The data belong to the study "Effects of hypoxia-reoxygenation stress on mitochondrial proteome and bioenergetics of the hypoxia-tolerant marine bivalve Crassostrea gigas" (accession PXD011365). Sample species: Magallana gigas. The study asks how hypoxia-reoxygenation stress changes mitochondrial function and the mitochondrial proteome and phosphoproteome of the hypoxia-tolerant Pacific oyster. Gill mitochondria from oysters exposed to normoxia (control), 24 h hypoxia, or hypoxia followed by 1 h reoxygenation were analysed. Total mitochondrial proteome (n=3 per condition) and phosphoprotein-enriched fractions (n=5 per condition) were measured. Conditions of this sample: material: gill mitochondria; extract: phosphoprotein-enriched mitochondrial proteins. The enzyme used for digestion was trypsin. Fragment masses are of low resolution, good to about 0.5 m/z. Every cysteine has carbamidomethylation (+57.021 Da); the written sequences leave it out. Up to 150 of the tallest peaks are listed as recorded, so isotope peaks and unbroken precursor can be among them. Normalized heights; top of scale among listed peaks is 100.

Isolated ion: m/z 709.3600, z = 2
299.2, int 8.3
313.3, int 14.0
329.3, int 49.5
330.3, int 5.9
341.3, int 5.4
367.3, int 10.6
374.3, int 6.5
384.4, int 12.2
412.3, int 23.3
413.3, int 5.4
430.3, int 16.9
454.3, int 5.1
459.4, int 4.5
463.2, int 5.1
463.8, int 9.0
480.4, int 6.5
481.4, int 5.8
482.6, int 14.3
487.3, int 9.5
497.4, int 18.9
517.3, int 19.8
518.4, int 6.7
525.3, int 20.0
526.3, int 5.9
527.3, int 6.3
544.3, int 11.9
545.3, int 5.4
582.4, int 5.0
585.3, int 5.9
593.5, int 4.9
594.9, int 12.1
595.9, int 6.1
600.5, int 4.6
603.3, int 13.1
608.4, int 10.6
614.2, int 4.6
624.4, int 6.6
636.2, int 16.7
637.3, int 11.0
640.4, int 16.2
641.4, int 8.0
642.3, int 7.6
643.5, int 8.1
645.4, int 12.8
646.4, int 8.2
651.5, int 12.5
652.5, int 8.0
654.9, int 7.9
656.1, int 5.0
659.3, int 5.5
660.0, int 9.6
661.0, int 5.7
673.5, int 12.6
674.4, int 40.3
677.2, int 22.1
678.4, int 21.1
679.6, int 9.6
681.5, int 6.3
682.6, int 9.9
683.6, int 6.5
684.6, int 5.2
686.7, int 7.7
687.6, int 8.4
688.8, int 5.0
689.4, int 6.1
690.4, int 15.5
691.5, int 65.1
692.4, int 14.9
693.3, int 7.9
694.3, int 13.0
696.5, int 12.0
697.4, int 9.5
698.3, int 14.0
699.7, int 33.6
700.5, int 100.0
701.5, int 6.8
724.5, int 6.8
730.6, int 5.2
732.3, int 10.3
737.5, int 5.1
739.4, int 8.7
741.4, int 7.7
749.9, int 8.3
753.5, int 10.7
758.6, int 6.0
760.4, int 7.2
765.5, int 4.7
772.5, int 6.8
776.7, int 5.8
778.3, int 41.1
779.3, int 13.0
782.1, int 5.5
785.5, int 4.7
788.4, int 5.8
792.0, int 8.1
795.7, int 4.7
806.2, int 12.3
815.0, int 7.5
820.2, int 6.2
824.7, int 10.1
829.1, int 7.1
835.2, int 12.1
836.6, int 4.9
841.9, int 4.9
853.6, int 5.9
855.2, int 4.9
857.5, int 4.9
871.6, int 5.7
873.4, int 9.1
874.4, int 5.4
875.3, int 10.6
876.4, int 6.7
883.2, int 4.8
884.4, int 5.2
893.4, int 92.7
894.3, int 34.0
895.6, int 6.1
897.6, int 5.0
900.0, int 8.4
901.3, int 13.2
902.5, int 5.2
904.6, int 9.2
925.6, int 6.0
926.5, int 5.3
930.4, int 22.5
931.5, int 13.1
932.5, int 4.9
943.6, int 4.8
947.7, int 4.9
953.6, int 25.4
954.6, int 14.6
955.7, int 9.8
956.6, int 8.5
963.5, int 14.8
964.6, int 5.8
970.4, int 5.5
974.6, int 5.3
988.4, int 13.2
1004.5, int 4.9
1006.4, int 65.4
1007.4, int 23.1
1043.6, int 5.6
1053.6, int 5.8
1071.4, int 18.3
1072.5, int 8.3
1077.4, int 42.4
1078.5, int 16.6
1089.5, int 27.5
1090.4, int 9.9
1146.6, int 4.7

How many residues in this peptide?
It contains 14 residues.

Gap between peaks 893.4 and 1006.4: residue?
The gap equals 113.0 and corresponds to leucine or isoleucine (L/I), which has a residue mass of 113.1.

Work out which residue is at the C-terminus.
Arginine (R).

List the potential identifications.
1) LGGLALDTCSTPGR (0.99)

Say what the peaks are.
329.3 → y3
341.3 → b4
412.3 → b5
430.3 → y4
497.4 → a6
517.3 → y5
518.4 → y5 M+1
525.3 → b6
526.3 → b6 M+1
640.4 → b7
641.4 → b7 M+1
659.3 → y6-H2O
677.2 → y6
700.5 → p-H2O++
741.4 → b8
778.3 → y7
779.3 → y7 M+1
893.4 → y8
894.3 → y8 M+1
901.3 → b9
902.5 → b9 M+1
970.4 → b10-H2O
988.4 → b10
1006.4 → y9
1007.4 → y9 M+1
1071.4 → b11-H2O
1072.5 → b11-H2O M+1
1077.4 → y10
1078.5 → y10 M+1
1089.5 → b11
1090.4 → b11 M+1